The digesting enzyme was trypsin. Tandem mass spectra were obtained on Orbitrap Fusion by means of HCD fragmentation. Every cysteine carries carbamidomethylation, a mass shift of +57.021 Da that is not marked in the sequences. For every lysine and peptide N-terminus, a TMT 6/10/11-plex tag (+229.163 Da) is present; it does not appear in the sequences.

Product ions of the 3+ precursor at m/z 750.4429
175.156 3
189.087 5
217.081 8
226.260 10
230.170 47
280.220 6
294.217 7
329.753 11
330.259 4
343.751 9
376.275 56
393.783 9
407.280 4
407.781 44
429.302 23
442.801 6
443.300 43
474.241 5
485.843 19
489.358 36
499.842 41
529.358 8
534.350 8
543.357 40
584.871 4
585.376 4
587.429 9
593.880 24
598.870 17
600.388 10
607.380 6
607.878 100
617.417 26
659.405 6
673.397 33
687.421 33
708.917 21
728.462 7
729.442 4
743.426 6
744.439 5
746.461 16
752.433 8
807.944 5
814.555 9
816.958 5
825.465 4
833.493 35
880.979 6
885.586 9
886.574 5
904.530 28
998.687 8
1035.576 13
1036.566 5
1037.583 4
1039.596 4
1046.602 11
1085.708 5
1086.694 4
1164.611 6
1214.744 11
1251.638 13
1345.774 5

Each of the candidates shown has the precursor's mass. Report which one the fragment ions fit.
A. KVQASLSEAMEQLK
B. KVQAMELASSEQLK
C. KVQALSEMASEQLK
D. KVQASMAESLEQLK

Select C (KVQALSEMASEQLK). Matched b and y ions: 17 for A, 16 for B, 26 for C and 14 for D.

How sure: almost certain
Peak identities:
376.28	y(1)
489.36	y(2)
617.42	y(3)
746.46	y(4)
833.49	y(5)
904.53	y(6)
1035.58	y(7)
1164.61	y(8)
1251.64	y(9)
587.43	b(1)
294.22	b(1)(2+)
343.75	b(2)(2+)
814.56	b(3)
407.78	b(3)(2+)
885.59	b(4)
443.30	b(4)(2+)
499.84	b(5)(2+)
1085.71	b(6)
543.36	b(6)(2+)
1214.74	b(7)
607.88	b(7)(2+)
673.40	b(8)(2+)
708.92	b(9)(2+)
752.43	b(10)(2+)
816.96	b(11)(2+)
880.98	b(12)(2+)
600.39	y(3)-NH3
534.35	b(6)-H2O(2+)
598.87	b(7)-H2O(2+)
743.43	b(10)-H2O(2+)
807.94	b(11)-H2O(2+)
744.44	parent-H2O(3+)
189.09	internal-SE-CO
217.08	internal-SE
230.17	tag ion